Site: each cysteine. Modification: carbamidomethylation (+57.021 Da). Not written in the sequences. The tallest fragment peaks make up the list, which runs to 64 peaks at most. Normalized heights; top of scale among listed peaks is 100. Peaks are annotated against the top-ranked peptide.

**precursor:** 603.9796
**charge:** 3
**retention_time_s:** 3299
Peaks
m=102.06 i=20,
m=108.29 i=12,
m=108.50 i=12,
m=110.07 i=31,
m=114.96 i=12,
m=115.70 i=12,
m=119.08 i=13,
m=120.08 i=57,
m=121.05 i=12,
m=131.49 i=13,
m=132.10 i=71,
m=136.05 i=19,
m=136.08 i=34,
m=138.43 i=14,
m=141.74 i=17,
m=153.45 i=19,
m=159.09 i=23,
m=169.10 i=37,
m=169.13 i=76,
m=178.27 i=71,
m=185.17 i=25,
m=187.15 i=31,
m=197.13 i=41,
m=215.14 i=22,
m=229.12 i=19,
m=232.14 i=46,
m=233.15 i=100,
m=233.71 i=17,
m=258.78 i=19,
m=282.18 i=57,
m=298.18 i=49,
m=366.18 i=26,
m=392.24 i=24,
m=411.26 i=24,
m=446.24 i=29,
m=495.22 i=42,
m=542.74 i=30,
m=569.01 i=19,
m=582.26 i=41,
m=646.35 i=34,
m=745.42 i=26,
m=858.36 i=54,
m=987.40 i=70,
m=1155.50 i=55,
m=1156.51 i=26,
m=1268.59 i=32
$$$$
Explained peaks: 132.10 = y1 +L; 233.15 = y2 +T; 229.12 = b2 +VE; 366.18 = b3 +H; 495.22 = b4 +E; 582.26 = b5 +S; 858.36 = b7 +FE; 987.40 = b8 +E; 542.74 = b9^2+ +P; 1155.50 = b10 +A; 1268.59 = b11 +L; 215.14 = y2-H2O; 411.26 = y4-H2O; 169.10 = internal PA; 169.13 = internal PV-CO; 197.13 = internal PV; 282.18 = internal PAL; 298.18 = internal PVT; 102.06 = imm(E); 110.07 = imm(H); 120.08 = imm(F)
Suggested sequence: VEHESFEEPALIPVTL
Certainty: 99%
Error: -1.5 ppm; Intensity explained: 62%; Backbone bonds with an ion: 11 of 15; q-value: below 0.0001; From protein: Nectin-2 (NECTIN2, Q92692); Cleavage: one end was not made by the enzyme; Order not fixed by the main ion series: V1-E2, F6-E7, I12-V14

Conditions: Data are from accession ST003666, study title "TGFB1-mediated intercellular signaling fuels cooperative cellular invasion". This sample is of Homo sapiens origin. Sample details: material: conditioned medium; strain: follower subpopulation. The protease here was trypsin. The instrument was Thermo Orbitrap Fusion Lumos Tribrid, and the fragmentation method was HCD.